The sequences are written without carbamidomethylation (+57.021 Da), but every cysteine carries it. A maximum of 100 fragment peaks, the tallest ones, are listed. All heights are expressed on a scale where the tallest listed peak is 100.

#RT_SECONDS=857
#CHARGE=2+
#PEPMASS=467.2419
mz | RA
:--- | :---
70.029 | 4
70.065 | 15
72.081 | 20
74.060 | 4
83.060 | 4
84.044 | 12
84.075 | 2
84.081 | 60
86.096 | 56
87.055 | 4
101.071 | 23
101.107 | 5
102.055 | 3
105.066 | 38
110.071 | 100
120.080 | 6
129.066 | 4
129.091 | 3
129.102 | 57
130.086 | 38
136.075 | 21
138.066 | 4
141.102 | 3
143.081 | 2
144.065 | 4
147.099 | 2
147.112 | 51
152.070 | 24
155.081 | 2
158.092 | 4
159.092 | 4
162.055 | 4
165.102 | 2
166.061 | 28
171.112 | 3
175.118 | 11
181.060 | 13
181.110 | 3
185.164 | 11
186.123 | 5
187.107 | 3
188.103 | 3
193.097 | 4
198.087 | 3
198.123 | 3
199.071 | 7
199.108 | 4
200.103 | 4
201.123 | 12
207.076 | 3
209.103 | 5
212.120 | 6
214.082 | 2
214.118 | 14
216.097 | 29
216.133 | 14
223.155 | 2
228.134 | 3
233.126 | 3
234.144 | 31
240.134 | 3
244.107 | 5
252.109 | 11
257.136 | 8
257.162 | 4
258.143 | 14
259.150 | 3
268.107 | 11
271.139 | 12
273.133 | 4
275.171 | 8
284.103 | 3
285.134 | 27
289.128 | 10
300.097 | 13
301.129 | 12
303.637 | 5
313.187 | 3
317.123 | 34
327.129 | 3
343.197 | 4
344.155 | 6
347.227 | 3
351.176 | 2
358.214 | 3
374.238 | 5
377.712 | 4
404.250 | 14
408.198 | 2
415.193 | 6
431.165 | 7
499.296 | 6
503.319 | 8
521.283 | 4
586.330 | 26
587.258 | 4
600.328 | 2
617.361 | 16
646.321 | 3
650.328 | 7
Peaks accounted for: 110.071 -> Imm-H | 84.081 -> Imm-K-17 | 129.102 -> y1-18 | 86.096 -> Imm-L/I | 147.112 -> y1 | 130.086 -> y1-17 | 317.123 -> b2 | 234.144 -> y2 | 136.075 -> Imm-Y | 72.081 -> Imm-V | 617.361 -> y6 | 258.143 -> int(GLS) | 404.250 -> y4 | 216.133 -> y2-18 | 271.139 -> int(NVG) | 289.128 -> a2 | 503.319 -> y5 | 431.165 -> b3 | 101.107 -> Imm-K | 587.258 -> b5 | 87.055 -> Imm-N | 240.134 -> int(GLS-18) | 347.227 -> y3 | 600.328 -> y6-17
Sequence: YH[+15.9949]NVGLSK, probability 0.55; or other, probability 0.45
Measured neutral mass: 932.469 Da

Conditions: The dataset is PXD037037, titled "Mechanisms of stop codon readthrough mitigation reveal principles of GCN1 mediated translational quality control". The study's record names Caenorhabditis elegans and Homo sapiens. The proteins underwent trypsin digestion. Spectra were acquired by HCD fragmentation; the instrument was Q Exactive HF.